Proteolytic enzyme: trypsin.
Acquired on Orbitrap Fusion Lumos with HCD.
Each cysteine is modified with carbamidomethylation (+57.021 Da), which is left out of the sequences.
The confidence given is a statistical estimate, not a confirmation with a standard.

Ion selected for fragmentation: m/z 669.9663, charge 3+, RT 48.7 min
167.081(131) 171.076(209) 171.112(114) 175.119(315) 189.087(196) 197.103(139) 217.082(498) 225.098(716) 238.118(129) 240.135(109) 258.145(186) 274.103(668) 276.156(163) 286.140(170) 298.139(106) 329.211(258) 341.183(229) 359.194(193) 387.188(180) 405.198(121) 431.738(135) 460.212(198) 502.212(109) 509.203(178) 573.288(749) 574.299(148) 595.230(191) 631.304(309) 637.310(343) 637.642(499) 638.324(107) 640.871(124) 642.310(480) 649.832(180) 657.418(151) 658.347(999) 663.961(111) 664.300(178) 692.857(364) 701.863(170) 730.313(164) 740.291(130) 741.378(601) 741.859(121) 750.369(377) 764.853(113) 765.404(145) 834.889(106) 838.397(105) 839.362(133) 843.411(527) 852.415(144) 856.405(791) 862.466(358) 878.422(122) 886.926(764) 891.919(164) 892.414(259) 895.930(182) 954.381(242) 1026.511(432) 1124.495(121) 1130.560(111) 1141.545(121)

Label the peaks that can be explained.
175.119 = y1, 657.418 = y5, 329.211 = y5^2, 574.299 = y9^2, 658.347 = y11^2, 741.859 = y12^2, 892.414 = y14^2, 225.098 = b2, 1130.560 = y9-NH3, 649.832 = y11-NH3^2, 692.857 = y12-H3PO4^2, 750.369 = y13-H3PO4^2, 843.411 = y14-H3PO4^2, 886.926 = y15-H3PO4^2, 595.230 = b5-H3PO4, 197.103 = a2, 637.310 = prec-H3PO4^3, 663.961 = prec-H2O^3, 664.300 = prec-NH3^3, 637.642 = prec-H3PO4^3 isotope

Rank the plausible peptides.
HSWDS[Phospho]PAFNNDVVQRR
Match probability: 0.99

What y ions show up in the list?
y1, y5, y9, y11, y12 and y14.

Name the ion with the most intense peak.
The ion observed at m/z 658.347 is y11^2. It represents the last 11 residues (PAFNNDVVQRR), charge 2+.

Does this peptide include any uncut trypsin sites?
No cut occurred after R15, so the count is 1.